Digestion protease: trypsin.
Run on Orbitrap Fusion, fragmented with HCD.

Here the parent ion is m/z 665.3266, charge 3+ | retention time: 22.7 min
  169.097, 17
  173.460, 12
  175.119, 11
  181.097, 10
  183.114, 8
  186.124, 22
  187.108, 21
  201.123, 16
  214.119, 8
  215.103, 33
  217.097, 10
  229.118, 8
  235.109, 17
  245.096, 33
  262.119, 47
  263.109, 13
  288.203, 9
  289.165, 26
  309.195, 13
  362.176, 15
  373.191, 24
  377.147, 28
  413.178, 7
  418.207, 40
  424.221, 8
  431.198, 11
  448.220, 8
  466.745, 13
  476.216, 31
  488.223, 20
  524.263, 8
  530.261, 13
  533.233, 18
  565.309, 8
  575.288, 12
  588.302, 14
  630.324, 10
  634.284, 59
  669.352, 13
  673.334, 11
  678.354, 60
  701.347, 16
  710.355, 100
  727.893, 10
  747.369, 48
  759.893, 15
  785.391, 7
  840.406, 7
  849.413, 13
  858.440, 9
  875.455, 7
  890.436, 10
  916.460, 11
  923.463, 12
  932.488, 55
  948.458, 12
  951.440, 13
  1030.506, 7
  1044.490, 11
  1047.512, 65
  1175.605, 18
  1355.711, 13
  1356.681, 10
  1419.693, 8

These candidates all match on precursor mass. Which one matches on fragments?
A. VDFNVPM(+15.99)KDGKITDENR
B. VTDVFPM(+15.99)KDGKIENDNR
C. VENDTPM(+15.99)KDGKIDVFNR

It's A: VDFNVPM(+15.99)KDGKITDENR.

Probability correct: 99%
Peak labels: 175.12 y1, 186.12 int GK, 187.11 a2, 214.12 int NV, 215.10 b2, 245.10 int PM(+15.99), 262.12 int FN, 289.17 y2, 362.18 b3, 373.19 int PM(+15.99)K, 377.15 int DFN, 418.21 y3, 448.22 a4, 466.75 y8²⁺, 476.22 b4, 488.22 int PM(+15.99)KD, 524.26 y9²⁺, 533.23 y4, 575.29 b5, 588.30 y10²⁺, 634.28 y5, 673.33 int PM(+15.99)KDGK, 678.35 y12-CH4SO²⁺, 701.35 y12-H2O²⁺, 710.36 y12²⁺, 747.37 y6, 759.89 y13²⁺, 858.44 y7-NH3, 875.46 y7, 890.44 y15²⁺, 932.49 y8, 1044.49 b9-H2O, 1047.51 y9, 1175.61 y10, 1419.69 y12